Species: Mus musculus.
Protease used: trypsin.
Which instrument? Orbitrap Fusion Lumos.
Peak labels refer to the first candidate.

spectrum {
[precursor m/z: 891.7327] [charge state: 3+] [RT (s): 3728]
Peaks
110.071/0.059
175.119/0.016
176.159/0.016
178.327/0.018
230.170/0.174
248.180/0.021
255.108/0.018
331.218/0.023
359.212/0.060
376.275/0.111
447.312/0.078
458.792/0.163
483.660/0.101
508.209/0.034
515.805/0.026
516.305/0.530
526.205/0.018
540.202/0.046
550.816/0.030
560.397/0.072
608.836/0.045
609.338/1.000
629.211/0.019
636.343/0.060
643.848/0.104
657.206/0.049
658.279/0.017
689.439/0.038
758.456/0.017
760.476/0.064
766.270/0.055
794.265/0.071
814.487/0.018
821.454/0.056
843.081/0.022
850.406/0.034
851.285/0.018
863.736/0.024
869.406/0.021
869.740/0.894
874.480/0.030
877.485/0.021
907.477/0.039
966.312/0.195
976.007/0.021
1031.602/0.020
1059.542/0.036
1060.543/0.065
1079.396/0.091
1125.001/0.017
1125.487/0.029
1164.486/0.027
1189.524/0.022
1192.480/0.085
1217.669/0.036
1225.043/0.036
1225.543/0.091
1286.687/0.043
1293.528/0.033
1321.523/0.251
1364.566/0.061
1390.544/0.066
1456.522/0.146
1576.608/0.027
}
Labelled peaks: y1 376.275 | y2 447.312 | y3 560.397 | b1 359.212 | b2 508.209 | b3 657.206 | b4 794.265 | b5 851.285 | b6 966.312 | b6^2+ 483.660 | b7 1079.396 | b7^2+ 540.202 | b8 1192.480 | b9 1321.523 | a1 331.218 | a3 629.211 | a4 766.270 | a8 1164.486 | a9 1293.528 | imm(H) 110.071 | tag ion 230.170
Best match: [TMT6plex]-EC[Methylthio]C[Methylthio]HGDLLEC[Methylthio]ADDRADLAK[TMT6plex]
ID confidence: 90%
Mods: a TMT 6/10/11-plex tag on the N-terminus, methylthio (MMTS) blocking on C2, methylthio (MMTS) blocking on C3, methylthio (MMTS) blocking on C10 and a TMT 6/10/11-plex tag on K19
Formula: C101[13C]8H179N27[15N]2O36S6
Intensity explained: 29%
Observed mass: 2672.176 Da
Order taken from the database: C10-D16